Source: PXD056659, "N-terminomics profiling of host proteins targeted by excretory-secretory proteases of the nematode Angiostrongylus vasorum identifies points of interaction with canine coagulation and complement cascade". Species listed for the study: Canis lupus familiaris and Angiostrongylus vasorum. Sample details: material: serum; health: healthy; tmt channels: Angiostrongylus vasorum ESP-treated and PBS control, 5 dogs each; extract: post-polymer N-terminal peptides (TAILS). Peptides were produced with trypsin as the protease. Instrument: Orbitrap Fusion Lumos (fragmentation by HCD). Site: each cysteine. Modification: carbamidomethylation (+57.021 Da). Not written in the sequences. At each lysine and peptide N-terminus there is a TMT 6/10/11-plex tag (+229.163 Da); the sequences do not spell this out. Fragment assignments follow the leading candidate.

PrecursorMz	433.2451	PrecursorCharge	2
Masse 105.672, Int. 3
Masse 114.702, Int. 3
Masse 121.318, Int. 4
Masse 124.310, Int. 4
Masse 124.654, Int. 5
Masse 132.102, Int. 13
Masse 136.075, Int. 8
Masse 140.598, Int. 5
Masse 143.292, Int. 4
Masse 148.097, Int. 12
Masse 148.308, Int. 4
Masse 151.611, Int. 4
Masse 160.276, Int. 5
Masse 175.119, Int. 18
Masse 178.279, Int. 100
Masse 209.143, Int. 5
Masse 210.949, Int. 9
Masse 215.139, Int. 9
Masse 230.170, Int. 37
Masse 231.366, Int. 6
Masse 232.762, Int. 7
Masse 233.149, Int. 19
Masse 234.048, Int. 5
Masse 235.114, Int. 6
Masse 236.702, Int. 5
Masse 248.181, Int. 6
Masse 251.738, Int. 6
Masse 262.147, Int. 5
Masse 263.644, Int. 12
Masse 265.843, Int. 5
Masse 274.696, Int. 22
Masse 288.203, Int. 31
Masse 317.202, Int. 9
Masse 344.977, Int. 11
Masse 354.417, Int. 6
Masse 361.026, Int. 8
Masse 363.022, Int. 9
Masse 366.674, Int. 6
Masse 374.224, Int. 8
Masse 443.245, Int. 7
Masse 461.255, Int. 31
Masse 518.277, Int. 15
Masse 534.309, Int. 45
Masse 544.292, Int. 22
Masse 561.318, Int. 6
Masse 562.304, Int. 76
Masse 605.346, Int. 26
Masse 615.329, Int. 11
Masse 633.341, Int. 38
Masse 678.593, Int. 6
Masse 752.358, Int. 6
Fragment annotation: 132.10 [y1 +L], 233.15 [y2 +T], 317.20 [b1 +S], 374.22 [b2 +G], 461.26 [b3 +S], 562.30 [b4 +T], 633.34 [b5 +A], 215.14 [y2-H2O], 443.25 [b3-H2O], 544.29 [b4-H2O], 615.33 [b5-H2O], 534.31 [a4], 605.35 [a5], 230.17 [whole tag]
Suggested sequence: SGSTATL
Est. probability: 99%
Chemical formula: C33[13C]4H65N8[15N]O14
Calculated mass: 864.4756 Da
Bond coverage: 6 of 6
Observed mass: 864.476 Da